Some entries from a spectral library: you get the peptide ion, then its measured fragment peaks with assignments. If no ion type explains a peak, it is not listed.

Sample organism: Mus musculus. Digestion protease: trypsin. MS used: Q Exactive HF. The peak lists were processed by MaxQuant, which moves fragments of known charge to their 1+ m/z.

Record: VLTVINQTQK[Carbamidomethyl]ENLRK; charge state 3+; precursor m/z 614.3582
101.072[0.040] "immonium Q"
129.103[0.132] "y(1)-H2O+"
130.087[0.033] "y(1)-NH3+"
147.113[0.072] "y(1)+"
173.129[0.209] "internal TV-CO"
183.113[0.031] "internal TV-H2O"
185.165[0.679] "a(2)+"
200.140[0.019] "y(3)-NH3++"
201.124[0.272] "internal TV"
213.160[0.330] "b(2)+"
215.140[0.043] "internal LT"
228.135[0.035] "internal IN"
243.109[0.034] "internal NQ"
296.198[0.122] "b(3)-H2O+"
303.215[0.030] "y(2)+"
314.208[0.129] "b(3)+"
395.267[0.049] "b(4)-H2O+"
530.343[0.064] "y(4)+"
659.386[0.079] "y(5)+"
705.896[0.027] "y(11)-H2O++"
844.503[0.072] "y(6)+"
972.562[0.065] "y(7)+"
1073.610[0.152] "y(8)+"
1184.642[0.047] "y(9)-NH3+"
1201.670[0.086] "y(9)+"
1298.688[0.110] "y(10)-NH3+"
1315.712[0.487] "y(10)+"
1411.769[0.107] "y(11)-NH3+"
1428.796[0.674] "y(11)+"
1510.840[0.030] "y(12)-NH3+"
1527.865[0.287] "y(12)+"
1610.890[0.173] "y(13)-H2O+"
1628.913[1.000] "y(13)+"
1723.986[0.116] "y(14)-H2O+"
1741.998[0.115] "y(14)+"
P(correct): 90%

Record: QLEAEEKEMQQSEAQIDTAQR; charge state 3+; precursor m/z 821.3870
101.072[0.447] "a(1)+"
102.055[0.249] "immonium E"
104.053[0.241] "immonium M"
175.119[0.280] "y(1)+"
183.077[0.082] "internal EA-H2O"
189.087[0.331] "internal SE-CO"
198.088[0.029] "internal QS-H2O"
199.072[0.085] "internal SE-H2O"
200.103[0.139] "internal AQ"
201.087[0.314] "internal EA"
214.155[1.000] "a(2)+"
216.098[0.021] "internal QS"
217.082[0.152] "internal SE"
224.140[0.257] "b(2)-H2O+"
225.124[0.213] "b(2)-NH3+"
242.150[0.385] "b(2)+"
303.178[0.108] "y(2)+"
330.130[0.057] "internal EAE"
353.182[0.127] "b(3)-H2O+"
354.167[0.302] "b(3)-NH3+"
371.193[0.182] "b(3)+"
374.215[0.194] "y(3)+"
407.214[0.022] "y(7)-H2O++"
424.220[0.056] "b(4)-H2O+"
425.204[0.165] "b(4)-NH3+"
442.230[0.023] "b(4)+"
475.263[0.740] "y(4)+"
553.262[0.033] "b(5)-H2O+"
554.245[0.077] "b(5)-NH3+"
590.290[0.984] "y(5)+"
682.305[0.043] "b(6)-H2O+"
703.374[0.620] "y(6)+"
814.406[0.102] "y(7)-NH3+"
831.432[0.651] "y(7)+"
902.469[0.753] "y(8)+"
940.427[0.108] "b(8)-NH3+"
1031.513[0.239] "y(9)+"
1071.465[0.069] "b(9)-NH3+"
1111.002[0.048] "y(19)++"
1118.545[0.411] "y(10)+"
1246.601[0.045] "y(11)+"
P(correct): 99%

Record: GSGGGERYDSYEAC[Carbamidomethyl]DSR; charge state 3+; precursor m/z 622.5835
102.056[0.256] "immonium E"
117.066[0.362] "a(2)+"
127.051[0.125] "b(2)-H2O+"
133.043[0.079] "immonium C(cam)"
136.076[0.893] "immonium Y"
145.061[0.326] "b(2)+"
158.093[0.070] "y(1)-NH3+"
159.077[0.034] "internal GE-CO"
173.092[0.030] "internal EA-CO"
175.119[0.161] "y(1)+"
184.072[0.153] "b(3)-H2O+"
187.072[0.056] "internal GE"
201.087[0.032] "internal EA"
223.108[0.122] "internal SY-CO"
245.125[0.036] "y(2)-NH3+"
251.103[0.137] "internal SY"
262.151[1.000] "y(2)+"
265.119[0.050] "internal YE-CO"
269.108[0.052] "y(4)++"
293.113[0.057] "internal YE"
377.179[0.122] "y(3)+"
537.210[0.340] "y(4)+"
608.247[0.695] "y(5)+"
719.279[0.083] "y(6)-H2O+"
737.289[0.404] "y(6)+"
804.325[0.051] "y(13)++"
879.360[0.106] "b(9)+"
900.352[0.062] "y(7)+"
948.381[0.049] "b(10)-H2O+"
966.393[0.116] "b(10)+"
987.384[0.055] "y(8)+"
1129.456[0.048] "b(11)+"
1664.663[0.077] "y(14)+"
1721.684[0.326] "y(15)+"
P(correct): 99%